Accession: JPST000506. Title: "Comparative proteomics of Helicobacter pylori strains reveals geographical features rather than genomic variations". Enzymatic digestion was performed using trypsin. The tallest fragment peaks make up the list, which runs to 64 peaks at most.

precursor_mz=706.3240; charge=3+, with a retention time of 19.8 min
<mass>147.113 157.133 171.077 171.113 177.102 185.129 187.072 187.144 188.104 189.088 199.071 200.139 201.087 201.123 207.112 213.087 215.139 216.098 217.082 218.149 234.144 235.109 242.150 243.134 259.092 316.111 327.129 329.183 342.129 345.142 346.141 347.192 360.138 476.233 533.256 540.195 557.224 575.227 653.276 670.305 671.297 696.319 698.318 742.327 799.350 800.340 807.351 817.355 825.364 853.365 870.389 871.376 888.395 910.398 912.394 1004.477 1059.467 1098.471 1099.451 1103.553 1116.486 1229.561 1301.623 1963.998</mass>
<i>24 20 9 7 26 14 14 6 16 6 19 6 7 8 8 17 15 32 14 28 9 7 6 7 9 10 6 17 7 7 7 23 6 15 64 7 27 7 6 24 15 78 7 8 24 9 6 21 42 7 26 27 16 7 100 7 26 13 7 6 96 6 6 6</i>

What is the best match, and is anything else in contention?
NTEETIEALGFSEYGEEAK
Reliability: secure

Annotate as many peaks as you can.
147.11,y1
157.13,AL-CO internal
171.11,LG internal
185.13,AL internal
187.07,GE internal
187.14,TI-CO internal
188.10,a2
189.09,SE-CO internal
199.07,b2-NH3
200.14,y2-H2O
201.09,EA internal
201.12,y2-NH3
207.11,FS-CO internal
215.14,TI internal
216.10,b2
217.08,SE internal
218.15,y2
235.11,FS internal
242.15,ALG internal
243.13,IE internal
259.09,EE internal
327.13,b3-H2O
329.18,y3-H2O
342.13,TEE-H2O internal
345.14,b3
347.19,y3
360.14,TEE internal
476.23,y4
533.26,y5
557.22,b5-H2O
575.23,b5
670.31,b6-H2O
696.32,y6
799.35,b7-H2O
800.34,b7-NH3
807.35,y7-H2O
817.36,b7
825.36,y7
870.39,b8-H2O
871.38,b8-NH3
888.40,b8
912.39,y8
1059.47,y9
1098.47,y10-H2O
1099.45,y10-NH3
1116.49,y10
1229.56,y11

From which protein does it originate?
Uncharacterized protein (A0A0D3RKV4, Helicobacter pylori), residues 206 to 224 (not unique: other genes encoding it, 1).